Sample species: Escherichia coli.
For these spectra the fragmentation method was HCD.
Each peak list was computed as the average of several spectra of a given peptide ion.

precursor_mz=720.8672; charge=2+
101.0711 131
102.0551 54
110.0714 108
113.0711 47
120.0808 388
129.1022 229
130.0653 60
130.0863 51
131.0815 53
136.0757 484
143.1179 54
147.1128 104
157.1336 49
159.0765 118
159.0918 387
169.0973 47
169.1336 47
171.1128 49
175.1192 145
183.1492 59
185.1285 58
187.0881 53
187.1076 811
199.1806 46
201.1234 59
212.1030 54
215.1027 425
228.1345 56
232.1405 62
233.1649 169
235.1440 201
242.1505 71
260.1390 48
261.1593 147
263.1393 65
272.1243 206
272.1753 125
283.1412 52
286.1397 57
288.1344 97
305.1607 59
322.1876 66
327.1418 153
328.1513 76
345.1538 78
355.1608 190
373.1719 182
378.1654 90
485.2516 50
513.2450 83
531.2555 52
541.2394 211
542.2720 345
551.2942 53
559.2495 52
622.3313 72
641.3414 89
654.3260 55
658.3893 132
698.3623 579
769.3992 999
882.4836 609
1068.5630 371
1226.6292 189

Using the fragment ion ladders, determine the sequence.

Neutral precursor mass: 1439.720 Da, from m/z 720.8672 at charge 2+.

From the C-terminus, the y series, with water plus one proton (19.018) as its origin:
y2 322.1876: +303.1698 = a gap, perhaps F + R
y3 485.2516: +163.0640 = Y
y4 542.2720: +57.0204 = G
y5 641.3414: +99.0694 = V
y6 698.3623: +57.0209 = G
y7 769.3992: +71.0369 = A
y8 882.4836: +113.0844 = L/I
y9 1068.5630: +186.0794 = W
y11 1226.6292: +158.0662 = a gap, perhaps A + S, or G + T
From: last y ion; to: whole peptide (MH+); difference: 214.10 = a gap, perhaps D + V

With a proton (1.007) as the starting point, the b ladder from the N-terminus reads:
b2 215.1027: +214.0954 = a gap, perhaps D + V
b3 272.1243: +57.0216 = G
b4 373.1719: +101.0476 = T
b5 559.2495: +186.0776 = W

These singly charged ions give only part of the sequence: [gap 214.0954]GTWLAGVGY[gap 303.1698]. Each L may be isoleucine.

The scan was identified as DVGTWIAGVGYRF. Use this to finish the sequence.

214.0954: DV, 214.095 by calculation
303.1698: RF, 303.170 by calculation
The whole peptide comes to 1439.720 Da, against 1439.720 measured.

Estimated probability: 0.99
What each peak is: 120.0808 (imm. F), 131.0815 (int(GT-CO)), 136.0757 (imm. Y), 157.1336 (int(IA-CO)), 159.0765 (int(GT)), 159.0918 (imm. W), 185.1285 (int(IA)), 187.1076 (a(2)), 215.1027 (b(2)), 228.1345 (int(AGV)), 242.1505 (int(IAG)), 260.1390 (int(TW-CO)), 272.1243 (b(3)), 288.1344 (int(TW)), 305.1607 (y(2)-NH3), 322.1876 (y(2)), 327.1418 (int(GTW-H2O)), 328.1513 (int(GTW-H2O) 13C), 345.1538 (int(GTW)), 355.1608 (b(4)-H2O), 373.1719 (b(4)), 485.2516 (y(3)), 531.2555 (a(5)), 541.2394 (b(5)-H2O), 542.2720 (y(4)), 559.2495 (b(5)), 641.3414 (y(5)), 654.3260 (b(6)-H2O), 698.3623 (y(6)), 769.3992 (y(7)), 882.4836 (y(8)), 1068.5630 (y(9)), 1226.6292 (y(11))